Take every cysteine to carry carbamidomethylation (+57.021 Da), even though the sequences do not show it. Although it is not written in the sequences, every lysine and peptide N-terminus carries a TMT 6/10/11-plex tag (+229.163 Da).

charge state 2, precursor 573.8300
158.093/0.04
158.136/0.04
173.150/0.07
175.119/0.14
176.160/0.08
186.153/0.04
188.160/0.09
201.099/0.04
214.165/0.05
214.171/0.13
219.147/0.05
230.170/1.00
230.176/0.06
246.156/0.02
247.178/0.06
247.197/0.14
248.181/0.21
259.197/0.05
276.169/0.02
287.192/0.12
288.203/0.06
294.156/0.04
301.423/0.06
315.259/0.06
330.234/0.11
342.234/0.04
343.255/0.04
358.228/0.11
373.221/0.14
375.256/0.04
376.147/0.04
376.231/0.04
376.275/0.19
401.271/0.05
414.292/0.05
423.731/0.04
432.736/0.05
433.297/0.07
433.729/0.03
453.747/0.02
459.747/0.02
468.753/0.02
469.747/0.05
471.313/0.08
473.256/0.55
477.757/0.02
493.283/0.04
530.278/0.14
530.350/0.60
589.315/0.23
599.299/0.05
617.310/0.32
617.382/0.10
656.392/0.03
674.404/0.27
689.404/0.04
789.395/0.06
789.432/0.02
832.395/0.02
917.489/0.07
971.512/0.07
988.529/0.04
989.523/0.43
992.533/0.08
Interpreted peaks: 376.275 = y1 +K, 433.297 = y2 +G, 530.350 = y3 +P, 617.382 = y4 +S, 674.404 = y5 +G, 789.432 = y6 +D, 287.192 = b1 +G, 358.228 = b2 +A, 473.256 = b3 +D, 530.278 = b4 +G, 617.310 = b5 +S, 656.392 = y5-H2O, 599.299 = b5-H2O, 259.197 = a1, 330.234 = a2, 589.315 = a5, 230.170 = intact tag
Assignment: GADGSPGK, probability 0.99
Modified residues: only the fixed ones
Elemental formula: C43[13C]8H85N11[15N]2O16
Theoretical neutral mass: 1145.6446 Da
Intensity explained: 56%
Backbone bonds with an ion: 7 of 7
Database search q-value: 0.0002
Neutral mass: 1145.645 Da
Stretches of unproven order: none

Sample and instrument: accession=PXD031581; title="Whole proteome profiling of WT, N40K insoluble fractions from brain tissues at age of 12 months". The sample was obtained from Mus musculus. Sample conditions: run type: fraction series; material: hippocampus; time: 12 months of age; extract: RIPA-insoluble fraction (8 M urea, 2% SDS); tmt mix: wild type and N40K transgenic; fraction: 33. Protein cleavage by trypsin. Spectra were recorded on Q Exactive HF using HCD fragmentation.